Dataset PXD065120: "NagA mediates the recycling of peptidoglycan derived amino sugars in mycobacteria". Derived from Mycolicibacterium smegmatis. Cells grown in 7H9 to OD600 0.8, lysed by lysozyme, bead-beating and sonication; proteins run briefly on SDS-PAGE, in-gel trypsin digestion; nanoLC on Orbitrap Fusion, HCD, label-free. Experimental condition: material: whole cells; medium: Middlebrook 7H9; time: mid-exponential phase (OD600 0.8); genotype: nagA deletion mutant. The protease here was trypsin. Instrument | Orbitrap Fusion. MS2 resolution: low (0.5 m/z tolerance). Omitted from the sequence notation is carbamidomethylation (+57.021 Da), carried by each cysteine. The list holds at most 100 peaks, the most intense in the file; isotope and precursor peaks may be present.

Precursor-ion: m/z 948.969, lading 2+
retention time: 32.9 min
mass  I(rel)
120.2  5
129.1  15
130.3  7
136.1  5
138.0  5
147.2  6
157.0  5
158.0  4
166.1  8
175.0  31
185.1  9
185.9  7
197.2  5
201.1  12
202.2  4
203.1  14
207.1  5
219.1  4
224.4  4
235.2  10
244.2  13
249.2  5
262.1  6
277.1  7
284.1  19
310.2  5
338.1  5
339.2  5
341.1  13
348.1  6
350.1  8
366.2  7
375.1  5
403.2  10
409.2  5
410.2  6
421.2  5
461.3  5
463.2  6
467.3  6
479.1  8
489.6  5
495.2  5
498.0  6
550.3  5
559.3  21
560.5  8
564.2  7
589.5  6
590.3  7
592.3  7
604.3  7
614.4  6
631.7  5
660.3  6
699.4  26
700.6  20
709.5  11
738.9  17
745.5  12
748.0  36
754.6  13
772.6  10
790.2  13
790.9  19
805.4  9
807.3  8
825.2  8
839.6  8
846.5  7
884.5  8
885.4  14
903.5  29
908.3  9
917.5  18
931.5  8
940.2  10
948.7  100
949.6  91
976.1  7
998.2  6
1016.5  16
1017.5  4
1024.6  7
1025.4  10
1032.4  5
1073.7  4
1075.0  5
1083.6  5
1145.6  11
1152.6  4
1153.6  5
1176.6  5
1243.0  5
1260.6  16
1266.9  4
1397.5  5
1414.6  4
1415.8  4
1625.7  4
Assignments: 262.1 = y2 +SR, 559.3 = y5 +PTV, 745.5 = y7 +GE, 846.5 = y8 +T, 903.5 = y9 +G, 1016.5 = y10 +L, 1145.6 = y11 +E, 1260.6 = y12 +D, 1397.5 = y13 +H, 699.4 = y13++, 748.0 = y14++ +P, 203.1 = b2 +TT, 403.2 = b4 +VT, 1152.6 = b11, 185.1 = b2-H2O, 284.1 = b3-H2O, 375.1 = a4, 175.0 = y1 or a2, 940.2 = precursor-H2O++, 560.5 = y5 isotope, 1017.5 = y10 isotope
Hits:
  TTVTPHDELGTGEPTVSR, 99%
Elemental formula: C79H129N23O31 | Calculated mass: 1895.9225 Da | Explained intensity: 28% | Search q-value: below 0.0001 | Observed mass: 1895.923 Da